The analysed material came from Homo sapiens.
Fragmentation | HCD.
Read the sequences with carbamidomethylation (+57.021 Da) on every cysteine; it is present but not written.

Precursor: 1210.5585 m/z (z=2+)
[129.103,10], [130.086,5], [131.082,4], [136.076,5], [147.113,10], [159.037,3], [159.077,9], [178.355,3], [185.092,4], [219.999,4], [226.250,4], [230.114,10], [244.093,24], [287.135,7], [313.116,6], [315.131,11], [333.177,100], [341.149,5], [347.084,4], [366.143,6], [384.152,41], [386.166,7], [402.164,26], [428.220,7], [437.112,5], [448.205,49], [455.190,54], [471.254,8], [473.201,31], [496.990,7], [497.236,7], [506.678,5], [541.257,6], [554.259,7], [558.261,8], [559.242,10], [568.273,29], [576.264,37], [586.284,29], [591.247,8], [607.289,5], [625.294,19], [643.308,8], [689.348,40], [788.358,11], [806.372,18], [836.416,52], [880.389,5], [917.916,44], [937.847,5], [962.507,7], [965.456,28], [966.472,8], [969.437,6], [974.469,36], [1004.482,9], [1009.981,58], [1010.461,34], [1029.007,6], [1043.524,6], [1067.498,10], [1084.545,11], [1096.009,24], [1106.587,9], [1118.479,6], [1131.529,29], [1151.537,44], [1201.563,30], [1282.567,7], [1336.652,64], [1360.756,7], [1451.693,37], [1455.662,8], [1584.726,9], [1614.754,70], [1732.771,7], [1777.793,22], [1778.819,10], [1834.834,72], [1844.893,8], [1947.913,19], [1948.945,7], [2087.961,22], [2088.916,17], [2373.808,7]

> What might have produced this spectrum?
SAAGDALGYYN(deam)GKWEFLQDGEK (99%)

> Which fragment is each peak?
- y1, 147.11
- y3, 333.18
- y4, 448.21
- y5, 576.26
- y6, 689.35
- y7, 836.42
- y8, 965.46
- y9, 1151.54
- y11, 1336.65
- y12, 1451.69
- y13, 1614.75
- y14, 1777.79
- y15, 1834.83
- y15(2+), 917.92
- y16, 1947.91
- y16(2+), 974.47
- y17(2+), 1009.98
- y18(2+), 1067.50
- y19(2+), 1096.01
- y20(2+), 1131.53
- b2, 159.08
- b3, 230.11
- b4, 287.14
- b5, 402.16
- b6, 473.20
- b7, 586.28
- b8, 643.31
- b9, 806.37
- b10, 969.44
- b14, 1455.66
- b15, 1584.73
- b19, 2087.96
- y1-18, 129.10
- y1-17, 130.09
- y5-18, 558.26
- y5-17, 559.24
- b5-18, 384.15
- b6-18, 455.19
- b7-18, 568.27
- b8-18, 625.29
- b9-18, 788.36
- a2, 131.08
- parent-18(2+), 1201.56
- internal QD, 244.09
- internal AAGD, 315.13
- imm(Y), 136.08